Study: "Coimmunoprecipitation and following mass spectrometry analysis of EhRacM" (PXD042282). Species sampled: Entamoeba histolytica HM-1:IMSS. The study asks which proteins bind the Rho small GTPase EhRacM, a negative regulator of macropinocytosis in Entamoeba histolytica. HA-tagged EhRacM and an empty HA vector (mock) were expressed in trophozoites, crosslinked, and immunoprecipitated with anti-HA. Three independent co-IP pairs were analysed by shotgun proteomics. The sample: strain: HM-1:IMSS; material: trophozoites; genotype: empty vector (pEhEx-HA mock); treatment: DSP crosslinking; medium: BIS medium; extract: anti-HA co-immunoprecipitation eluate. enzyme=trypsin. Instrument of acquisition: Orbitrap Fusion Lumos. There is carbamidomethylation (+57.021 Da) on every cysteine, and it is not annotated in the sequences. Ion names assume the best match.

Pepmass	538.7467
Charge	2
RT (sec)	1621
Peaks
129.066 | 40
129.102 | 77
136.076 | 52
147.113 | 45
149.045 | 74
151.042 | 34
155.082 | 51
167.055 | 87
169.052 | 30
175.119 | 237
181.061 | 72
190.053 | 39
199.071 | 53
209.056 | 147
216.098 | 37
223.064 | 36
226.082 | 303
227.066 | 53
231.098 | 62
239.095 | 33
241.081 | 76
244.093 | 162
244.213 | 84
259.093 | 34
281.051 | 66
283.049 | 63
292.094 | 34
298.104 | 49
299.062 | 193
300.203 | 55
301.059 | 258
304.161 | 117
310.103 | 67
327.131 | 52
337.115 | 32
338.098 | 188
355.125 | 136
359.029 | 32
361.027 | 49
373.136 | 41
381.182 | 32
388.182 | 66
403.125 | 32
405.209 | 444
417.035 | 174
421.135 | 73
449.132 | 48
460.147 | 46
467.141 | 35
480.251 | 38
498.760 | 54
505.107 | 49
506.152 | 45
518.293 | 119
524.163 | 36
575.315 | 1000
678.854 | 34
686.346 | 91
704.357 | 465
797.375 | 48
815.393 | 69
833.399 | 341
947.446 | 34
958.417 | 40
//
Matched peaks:
- 175.119: y1 +R
- 304.161: y2 +E
- 405.209: y3 +T
- 518.293: y4 +L
- 575.315: y5 +G
- 704.357: y6 +E
- 833.399: y7 +E
- 947.446: y8 +N
- 244.093: b2 +EN
- 373.136: b3 +E
- 388.182: y3-NH3
- 686.346: y6-H2O
- 815.393: y7-H2O
- 226.082: b2-H2O
- 227.066: b2-NH3
- 355.125: b3-H2O
- 216.098: a2
- 231.098: TE internal
- 241.081: EE-H2O internal
- 259.093: EE internal
Best hit: ENEEGLTER
Confidence: 0.99
Modified residues: none
Chemical formula: C42H69N13O20
Precursor mass error: +0.6 ppm
Intensity explained: 57%
Protein: Long-chain-fatty-acid--CoA ligase, putative (EHI_147010, C4M8T2)
Residues: 628-636